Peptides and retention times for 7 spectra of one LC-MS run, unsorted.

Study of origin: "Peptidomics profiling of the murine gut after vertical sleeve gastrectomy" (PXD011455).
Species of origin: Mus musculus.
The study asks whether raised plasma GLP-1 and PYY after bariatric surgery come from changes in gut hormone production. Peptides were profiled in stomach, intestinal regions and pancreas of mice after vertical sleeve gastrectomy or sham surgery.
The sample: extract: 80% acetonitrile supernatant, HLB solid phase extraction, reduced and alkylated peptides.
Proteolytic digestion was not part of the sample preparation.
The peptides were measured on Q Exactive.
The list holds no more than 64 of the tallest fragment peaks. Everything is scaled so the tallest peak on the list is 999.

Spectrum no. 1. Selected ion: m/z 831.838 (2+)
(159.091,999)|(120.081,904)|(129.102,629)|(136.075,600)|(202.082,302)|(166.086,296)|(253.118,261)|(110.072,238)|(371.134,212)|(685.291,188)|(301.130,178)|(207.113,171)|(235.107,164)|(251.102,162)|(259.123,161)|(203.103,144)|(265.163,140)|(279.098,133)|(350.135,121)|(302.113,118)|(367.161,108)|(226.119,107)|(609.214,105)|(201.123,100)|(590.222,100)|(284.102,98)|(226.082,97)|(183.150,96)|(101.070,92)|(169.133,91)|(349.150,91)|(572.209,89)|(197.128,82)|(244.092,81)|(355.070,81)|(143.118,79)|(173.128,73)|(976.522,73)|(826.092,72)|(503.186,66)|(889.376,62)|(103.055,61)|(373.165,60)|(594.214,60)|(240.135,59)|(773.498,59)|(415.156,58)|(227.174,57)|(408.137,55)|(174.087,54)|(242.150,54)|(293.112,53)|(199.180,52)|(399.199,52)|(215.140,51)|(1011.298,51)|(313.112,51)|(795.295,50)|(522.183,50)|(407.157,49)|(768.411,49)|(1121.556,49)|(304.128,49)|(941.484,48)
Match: DSWNSLWDYENSF
Estimated confidence: 99%
Peaks accounted for:
(159.091,999) "imm(W)"|(120.081,904) "imm(F)"|(129.102,629) "none"|(136.075,600) "imm(Y)"|(202.082,302) "internal-NS"|(166.086,296) "y1"|(253.118,261) "y2"|(110.072,238) "none"|(371.134,212) "b3-H2O"|(685.291,188) "b6-H2O"|(301.130,178) "internal-WN"|(207.113,171) "none"|(235.107,164) "y2-H2O"|(251.102,162) "internal-DY-CO"|(259.123,161) "none"|(203.103,144) "none"|(265.163,140) "none"|(279.098,133) "internal-DY"|(350.135,121) "y3-NH3"|(302.113,118) "internal-WD"|(367.161,108) "y3"|(226.119,107) "none"|(609.214,105) "none"|(201.123,100) "internal-SL"|(590.222,100) "b5"|(284.102,98) "none"|(226.082,97) "internal-EN-H2O"|(183.150,96) "none"|(101.070,92) "none"|(169.133,91) "none"|(349.150,91) "y3-H2O"|(572.209,89) "b5-H2O"|(197.128,82) "none"|(244.092,81) "internal-EN"|(355.070,81) "none"|(143.118,79) "none"|(173.128,73) "internal-SL-CO"|(976.522,73) "none"|(826.092,72) "none"|(503.186,66) "b4"|(889.376,62) "b7"|(103.055,61) "none"|(373.165,60) "none"|(594.214,60) "internal-WDYE"|(240.135,59) "none"|(773.498,59) "none"|(415.156,58) "none"|(227.174,57) "none"|(408.137,55) "internal-DYE"|(174.087,54) "internal-NS-CO"|(242.150,54) "none"|(293.112,53) "internal-YE"|(199.180,52) "none"|(399.199,52) "none"|(215.140,51) "none"|(1011.298,51) "none"|(313.112,51) "none"|(795.295,50) "none"|(522.183,50) "internal-DYEN"|(407.157,49) "internal-YEN"|(768.411,49) "none"|(1121.556,49) "none"|(304.128,49) "none"|(941.484,48) "none"
Recorded at 83.3 min

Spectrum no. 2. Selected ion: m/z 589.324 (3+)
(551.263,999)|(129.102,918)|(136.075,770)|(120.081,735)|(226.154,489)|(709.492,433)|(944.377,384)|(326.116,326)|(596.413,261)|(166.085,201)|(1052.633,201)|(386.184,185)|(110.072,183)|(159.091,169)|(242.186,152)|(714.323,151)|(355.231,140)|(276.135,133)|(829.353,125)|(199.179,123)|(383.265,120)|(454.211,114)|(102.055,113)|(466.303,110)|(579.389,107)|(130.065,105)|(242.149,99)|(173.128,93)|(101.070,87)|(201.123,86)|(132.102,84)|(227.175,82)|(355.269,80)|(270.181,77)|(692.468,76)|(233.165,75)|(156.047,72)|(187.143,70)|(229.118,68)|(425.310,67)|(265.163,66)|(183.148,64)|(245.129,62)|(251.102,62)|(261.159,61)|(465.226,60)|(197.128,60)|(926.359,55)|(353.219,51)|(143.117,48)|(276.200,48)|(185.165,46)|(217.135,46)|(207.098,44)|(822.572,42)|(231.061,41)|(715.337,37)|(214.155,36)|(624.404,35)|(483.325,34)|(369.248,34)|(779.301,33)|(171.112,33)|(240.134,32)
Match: LKIIQLLDDYPKC[Carbamidomethyl]F
Estimated confidence: 98%
Peaks accounted for:
(551.263,999) "y4"|(129.102,918) "none"|(136.075,770) "imm(Y)"|(120.081,735) "imm(F)"|(226.154,489) "internal-PK"|(709.492,433) "b6"|(944.377,384) "y7"|(326.116,326) "y2"|(596.413,261) "b5"|(166.085,201) "y1"|(1052.633,201) "b9"|(386.184,185) "internal-PKC[Carbamidomethyl]"|(110.072,183) "none"|(159.091,169) "none"|(242.186,152) "b2"|(714.323,151) "y5"|(355.231,140) "internal-IIQ"|(276.135,133) "y4^2+"|(829.353,125) "y6"|(199.179,123) "internal-II-CO"|(383.265,120) "none"|(454.211,114) "y3"|(102.055,113) "none"|(466.303,110) "none"|(579.389,107) "b5-NH3"|(130.065,105) "none"|(242.149,99) "internal-IQ"|(173.128,93) "none"|(101.070,87) "imm(Q)"|(201.123,86) "internal-LD-CO"|(132.102,84) "none"|(227.175,82) "internal-II"|(355.269,80) "b3"|(270.181,77) "none"|(692.468,76) "b6-NH3"|(233.165,75) "none"|(156.047,72) "none"|(187.143,70) "none"|(229.118,68) "internal-LD"|(425.310,67) "none"|(265.163,66) "none"|(183.148,64) "none"|(245.129,62) "none"|(251.102,62) "none"|(261.159,61) "none"|(465.226,60) "none"|(197.128,60) "none"|(926.359,55) "y7-H2O"|(353.219,51) "none"|(143.117,48) "none"|(276.200,48) "none"|(185.165,46) "none"|(217.135,46) "none"|(207.098,44) "none"|(822.572,42) "b7"|(231.061,41) "internal-DD"|(715.337,37) "none"|(214.155,36) "internal-IQ-CO"|(624.404,35) "none"|(483.325,34) "internal-KIIQ"|(369.248,34) "none"|(779.301,33) "none"|(171.112,33) "none"|(240.134,32) "none"
Recorded at 64.7 min

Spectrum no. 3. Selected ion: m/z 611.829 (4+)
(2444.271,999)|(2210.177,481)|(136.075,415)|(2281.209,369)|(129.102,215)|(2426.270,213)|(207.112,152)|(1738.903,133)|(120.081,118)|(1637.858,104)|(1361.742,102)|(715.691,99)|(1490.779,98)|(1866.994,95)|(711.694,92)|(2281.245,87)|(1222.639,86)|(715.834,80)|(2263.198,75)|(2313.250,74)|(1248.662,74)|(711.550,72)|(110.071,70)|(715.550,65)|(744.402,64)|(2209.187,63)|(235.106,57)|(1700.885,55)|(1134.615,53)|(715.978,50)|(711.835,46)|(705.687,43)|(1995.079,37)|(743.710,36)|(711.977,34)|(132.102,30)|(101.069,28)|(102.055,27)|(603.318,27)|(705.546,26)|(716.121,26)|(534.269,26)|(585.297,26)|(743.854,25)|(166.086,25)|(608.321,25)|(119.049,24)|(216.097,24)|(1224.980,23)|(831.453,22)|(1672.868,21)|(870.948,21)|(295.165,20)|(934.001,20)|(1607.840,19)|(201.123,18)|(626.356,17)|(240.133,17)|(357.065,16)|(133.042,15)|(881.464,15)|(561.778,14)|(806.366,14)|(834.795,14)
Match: YASQKKTFEINPRHPLIRDM
Estimated confidence: 99%
Peaks accounted for:
(2444.271,999) "p"|(2210.177,481) "y18"|(136.075,415) "imm(Y)"|(2281.209,369) "y19"|(129.102,215) "none"|(2426.270,213) "none"|(207.112,152) "a2"|(1738.903,133) "y14"|(120.081,118) "imm(F)"|(1637.858,104) "y13"|(1361.742,102) "y11"|(715.691,99) "none"|(1490.779,98) "y12"|(1866.994,95) "y15"|(711.694,92) "none"|(2281.245,87) "none"|(1222.639,86) "p^2+"|(715.834,80) "none"|(2263.198,75) "y19-H2O"|(2313.250,74) "none"|(1248.662,74) "y10"|(711.550,72) "none"|(110.071,70) "imm(H)"|(715.550,65) "none"|(744.402,64) "y6"|(2209.187,63) "none"|(235.106,57) "b2"|(1700.885,55) "b14"|(1134.615,53) "y9"|(715.978,50) "none"|(711.835,46) "none"|(705.687,43) "none"|(1995.079,37) "y16"|(743.710,36) "none"|(711.977,34) "none"|(132.102,30) "none"|(101.069,28) "imm(Q)"|(102.055,27) "imm(E)"|(603.318,27) "none"|(705.546,26) "none"|(716.121,26) "none"|(534.269,26) "y4"|(585.297,26) "none"|(743.854,25) "none"|(166.086,25) "none"|(608.321,25) "none"|(119.049,24) "none"|(216.097,24) "internal-SQ"|(1224.980,23) "none"|(831.453,22) "none"|(1672.868,21) "none"|(870.948,21) "none"|(295.165,20) "none"|(934.001,20) "y15^2+"|(1607.840,19) "none"|(201.123,18) "none"|(626.356,17) "none"|(240.133,17) "none"|(357.065,16) "none"|(133.042,15) "none"|(881.464,15) "y7"|(561.778,14) "none"|(806.366,14) "none"|(834.795,14) "none"
Recorded at 36.5 min

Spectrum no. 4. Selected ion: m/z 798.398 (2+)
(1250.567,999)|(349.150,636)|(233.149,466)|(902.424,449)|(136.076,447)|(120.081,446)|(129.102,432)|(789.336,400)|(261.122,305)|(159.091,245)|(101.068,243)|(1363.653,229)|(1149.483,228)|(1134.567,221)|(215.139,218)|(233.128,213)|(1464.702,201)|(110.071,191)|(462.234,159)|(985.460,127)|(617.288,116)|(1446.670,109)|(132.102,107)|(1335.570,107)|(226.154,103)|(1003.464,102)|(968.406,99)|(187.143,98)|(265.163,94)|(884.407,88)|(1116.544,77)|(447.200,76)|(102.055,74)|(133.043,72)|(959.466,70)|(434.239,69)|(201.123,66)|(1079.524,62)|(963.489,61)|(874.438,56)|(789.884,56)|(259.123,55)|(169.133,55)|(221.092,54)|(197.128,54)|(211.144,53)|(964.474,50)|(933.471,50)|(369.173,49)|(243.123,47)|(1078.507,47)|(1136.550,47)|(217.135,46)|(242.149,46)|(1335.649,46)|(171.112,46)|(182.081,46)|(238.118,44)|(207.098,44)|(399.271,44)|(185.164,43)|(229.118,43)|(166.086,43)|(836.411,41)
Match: YGQLPKFEDGDLTL
Estimated confidence: 99%
Peaks accounted for:
(1250.567,999) "b11"|(349.150,636) "b3"|(233.149,466) "y2"|(902.424,449) "none"|(136.076,447) "imm(Y)"|(120.081,446) "imm(F)"|(129.102,432) "none"|(789.336,400) "none"|(261.122,305) "none"|(159.091,245) "none"|(101.068,243) "none"|(1363.653,229) "b12"|(1149.483,228) "none"|(1134.567,221) "y10"|(215.139,218) "y2-H2O"|(233.128,213) "none"|(1464.702,201) "b13"|(110.071,191) "none"|(462.234,159) "b4"|(985.460,127) "none"|(617.288,116) "internal-PKFED"|(1446.670,109) "none"|(132.102,107) "y1"|(1335.570,107) "none"|(226.154,103) "internal-PK"|(1003.464,102) "none"|(968.406,99) "none"|(187.143,98) "none"|(265.163,94) "none"|(884.407,88) "none"|(1116.544,77) "none"|(447.200,76) "none"|(102.055,74) "imm(E)"|(133.043,72) "none"|(959.466,70) "none"|(434.239,69) "a4"|(201.123,66) "internal-DL-CO"|(1079.524,62) "none"|(963.489,61) "b8"|(874.438,56) "none"|(789.884,56) "p-NH3^2+"|(259.123,55) "none"|(169.133,55) "none"|(221.092,54) "b2"|(197.128,54) "none"|(211.144,53) "internal-LP"|(964.474,50) "none"|(933.471,50) "none"|(369.173,49) "none"|(243.123,47) "none"|(1078.507,47) "none"|(1136.550,47) "none"|(217.135,46) "none"|(242.149,46) "internal-QL"|(1335.649,46) "a12"|(171.112,46) "none"|(182.081,46) "none"|(238.118,44) "none"|(207.098,44) "none"|(399.271,44) "none"|(185.164,43) "none"|(229.118,43) "internal-DL"|(166.086,43) "none"|(836.411,41) "none"
Recorded at 60.9 min

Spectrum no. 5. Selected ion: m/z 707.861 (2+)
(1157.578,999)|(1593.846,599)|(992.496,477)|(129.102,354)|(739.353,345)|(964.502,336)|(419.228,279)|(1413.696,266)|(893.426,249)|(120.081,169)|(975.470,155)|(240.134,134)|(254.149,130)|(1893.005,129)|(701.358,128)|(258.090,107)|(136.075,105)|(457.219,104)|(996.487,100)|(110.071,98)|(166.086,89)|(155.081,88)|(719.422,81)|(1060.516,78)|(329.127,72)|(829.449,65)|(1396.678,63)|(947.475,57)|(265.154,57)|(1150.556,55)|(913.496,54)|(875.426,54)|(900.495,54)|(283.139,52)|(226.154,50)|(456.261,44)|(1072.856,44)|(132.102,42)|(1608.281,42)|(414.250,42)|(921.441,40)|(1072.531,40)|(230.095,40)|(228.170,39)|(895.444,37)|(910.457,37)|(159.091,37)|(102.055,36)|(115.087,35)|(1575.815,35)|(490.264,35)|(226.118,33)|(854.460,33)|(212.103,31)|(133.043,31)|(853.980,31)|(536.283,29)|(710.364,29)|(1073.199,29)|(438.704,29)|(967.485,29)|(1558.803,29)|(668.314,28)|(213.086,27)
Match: GSIPC[Carbamidomethyl]AKPNAPGVF
Estimated confidence: 99%
Peaks accounted for:
(1157.578,999) "y11"|(1593.846,599) "none"|(992.496,477) "none"|(129.102,354) "none"|(739.353,345) "none"|(964.502,336) "none"|(419.228,279) "y4"|(1413.696,266) "none"|(893.426,249) "none"|(120.081,169) "imm(F)"|(975.470,155) "none"|(240.134,134) "b3-H2O"|(254.149,130) "internal-PGV"|(1893.005,129) "none"|(701.358,128) "y7"|(258.090,107) "none"|(136.075,105) "none"|(457.219,104) "internal-PC[Carbamidomethyl]AK"|(996.487,100) "b10"|(110.071,98) "none"|(166.086,89) "y1"|(155.081,88) "none"|(719.422,81) "none"|(1060.516,78) "y10"|(329.127,72) "internal-PC[Carbamidomethyl]A"|(829.449,65) "y8"|(1396.678,63) "none"|(947.475,57) "none"|(265.154,57) "y2"|(1150.556,55) "b12"|(913.496,54) "none"|(875.426,54) "none"|(900.495,54) "y9"|(283.139,52) "internal-PNA"|(226.154,50) "none"|(456.261,44) "none"|(1072.856,44) "none"|(132.102,42) "none"|(1608.281,42) "none"|(414.250,42) "none"|(921.441,40) "none"|(1072.531,40) "none"|(230.095,40) "none"|(228.170,39) "none"|(895.444,37) "none"|(910.457,37) "none"|(159.091,37) "none"|(102.055,36) "none"|(115.087,35) "none"|(1575.815,35) "none"|(490.264,35) "y5"|(226.118,33) "internal-APG"|(854.460,33) "none"|(212.103,31) "none"|(133.043,31) "imm(C(cam))"|(853.980,31) "none"|(536.283,29) "internal-PNAPGV"|(710.364,29) "none"|(1073.199,29) "none"|(438.704,29) "none"|(967.485,29) "none"|(1558.803,29) "none"|(668.314,28) "internal-PC[Carbamidomethyl]AKPN"|(213.086,27) "none"
Recorded at 44.5 min

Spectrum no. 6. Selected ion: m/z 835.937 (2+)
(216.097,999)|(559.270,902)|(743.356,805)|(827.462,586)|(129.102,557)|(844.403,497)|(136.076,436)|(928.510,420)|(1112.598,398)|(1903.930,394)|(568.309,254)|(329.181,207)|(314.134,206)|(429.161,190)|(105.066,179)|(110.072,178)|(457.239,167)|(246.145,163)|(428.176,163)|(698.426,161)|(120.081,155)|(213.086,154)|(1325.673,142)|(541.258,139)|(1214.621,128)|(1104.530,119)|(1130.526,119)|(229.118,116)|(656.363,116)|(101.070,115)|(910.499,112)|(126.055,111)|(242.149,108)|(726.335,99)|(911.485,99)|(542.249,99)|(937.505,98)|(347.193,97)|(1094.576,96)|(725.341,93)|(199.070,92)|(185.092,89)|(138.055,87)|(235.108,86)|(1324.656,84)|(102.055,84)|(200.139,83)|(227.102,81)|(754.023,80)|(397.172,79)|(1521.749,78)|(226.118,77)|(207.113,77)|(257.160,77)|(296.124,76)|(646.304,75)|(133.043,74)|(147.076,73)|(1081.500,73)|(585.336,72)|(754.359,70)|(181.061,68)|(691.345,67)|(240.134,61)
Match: SQIQKLETPSPDTNL
Estimated confidence: 99%
Peaks accounted for:
(216.097,999) "b2"|(559.270,902) "y5"|(743.356,805) "y7"|(827.462,586) "b7"|(129.102,557) "none"|(844.403,497) "y8"|(136.076,436) "none"|(928.510,420) "b8"|(1112.598,398) "b10"|(1903.930,394) "none"|(568.309,254) "b5-NH3"|(329.181,207) "b3"|(314.134,206) "internal-PDT"|(429.161,190) "none"|(105.066,179) "none"|(110.072,178) "none"|(457.239,167) "b4"|(246.145,163) "y2"|(428.176,163) "internal-PDTN"|(698.426,161) "b6"|(120.081,155) "none"|(213.086,154) "internal-PD"|(1325.673,142) "y12-NH3"|(541.258,139) "y5-H2O"|(1214.621,128) "y11"|(1104.530,119) "none"|(1130.526,119) "none"|(229.118,116) "y2-NH3"|(656.363,116) "none"|(101.070,115) "imm(Q)"|(910.499,112) "b8-H2O"|(126.055,111) "none"|(242.149,108) "internal-QI"|(726.335,99) "y7-NH3"|(911.485,99) "b8-NH3"|(542.249,99) "y5-NH3"|(937.505,98) "none"|(347.193,97) "y3"|(1094.576,96) "b10-H2O"|(725.341,93) "y7-H2O"|(199.070,92) "b2-NH3"|(185.092,89) "internal-PS"|(138.055,87) "none"|(235.108,86) "none"|(1324.656,84) "none"|(102.055,84) "imm(E)"|(200.139,83) "none"|(227.102,81) "none"|(754.023,80) "none"|(397.172,79) "internal-PSPD"|(1521.749,78) "b14-H2O"|(226.118,77) "none"|(207.113,77) "none"|(257.160,77) "internal-QK"|(296.124,76) "internal-PDT-H2O"|(646.304,75) "y6"|(133.043,74) "none"|(147.076,73) "none"|(1081.500,73) "none"|(585.336,72) "b5"|(754.359,70) "none"|(181.061,68) "none"|(691.345,67) "none"|(240.134,61) "none"
Recorded at 45.2 min

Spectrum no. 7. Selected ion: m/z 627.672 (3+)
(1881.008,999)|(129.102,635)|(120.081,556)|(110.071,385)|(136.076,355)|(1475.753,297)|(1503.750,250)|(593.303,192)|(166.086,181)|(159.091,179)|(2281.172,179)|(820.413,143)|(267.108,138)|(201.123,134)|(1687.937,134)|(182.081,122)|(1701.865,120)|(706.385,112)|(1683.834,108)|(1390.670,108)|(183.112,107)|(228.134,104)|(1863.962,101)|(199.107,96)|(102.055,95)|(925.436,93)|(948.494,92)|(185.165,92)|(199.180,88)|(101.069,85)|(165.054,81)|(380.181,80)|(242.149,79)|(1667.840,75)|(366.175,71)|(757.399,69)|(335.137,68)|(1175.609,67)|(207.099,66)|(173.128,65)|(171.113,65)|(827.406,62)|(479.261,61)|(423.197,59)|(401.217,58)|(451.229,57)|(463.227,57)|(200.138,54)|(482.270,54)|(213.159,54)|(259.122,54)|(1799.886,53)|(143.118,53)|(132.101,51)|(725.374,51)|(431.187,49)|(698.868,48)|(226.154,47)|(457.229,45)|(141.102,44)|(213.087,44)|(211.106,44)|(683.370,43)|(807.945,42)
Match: HEVININLKNKPEWF
Estimated confidence: 99%
Peaks accounted for:
(1881.008,999) "p"|(129.102,635) "none"|(120.081,556) "imm(F)"|(110.071,385) "imm(H)"|(136.076,355) "none"|(1475.753,297) "none"|(1503.750,250) "none"|(593.303,192) "b5"|(166.086,181) "y1"|(159.091,179) "imm(W)"|(2281.172,179) "none"|(820.413,143) "none"|(267.108,138) "b2"|(201.123,134) "none"|(1687.937,134) "none"|(182.081,122) "none"|(1701.865,120) "none"|(706.385,112) "b6"|(1683.834,108) "none"|(1390.670,108) "none"|(183.112,107) "none"|(228.134,104) "none"|(1863.962,101) "none"|(199.107,96) "none"|(102.055,95) "imm(E)"|(925.436,93) "none"|(948.494,92) "y7"|(185.165,92) "none"|(199.180,88) "none"|(101.069,85) "none"|(165.054,81) "none"|(380.181,80) "none"|(242.149,79) "none"|(1667.840,75) "none"|(366.175,71) "b3"|(757.399,69) "none"|(335.137,68) "none"|(1175.609,67) "y9"|(207.099,66) "none"|(173.128,65) "none"|(171.113,65) "none"|(827.406,62) "none"|(479.261,61) "b4"|(423.197,59) "none"|(401.217,58) "none"|(451.229,57) "none"|(463.227,57) "none"|(200.138,54) "none"|(482.270,54) "none"|(213.159,54) "none"|(259.122,54) "none"|(1799.886,53) "none"|(143.118,53) "none"|(132.101,51) "none"|(725.374,51) "none"|(431.187,49) "none"|(698.868,48) "none"|(226.154,47) "none"|(457.229,45) "none"|(141.102,44) "none"|(213.087,44) "none"|(211.106,44) "none"|(683.370,43) "none"|(807.945,42) "y13^2+"
Recorded at 50.5 min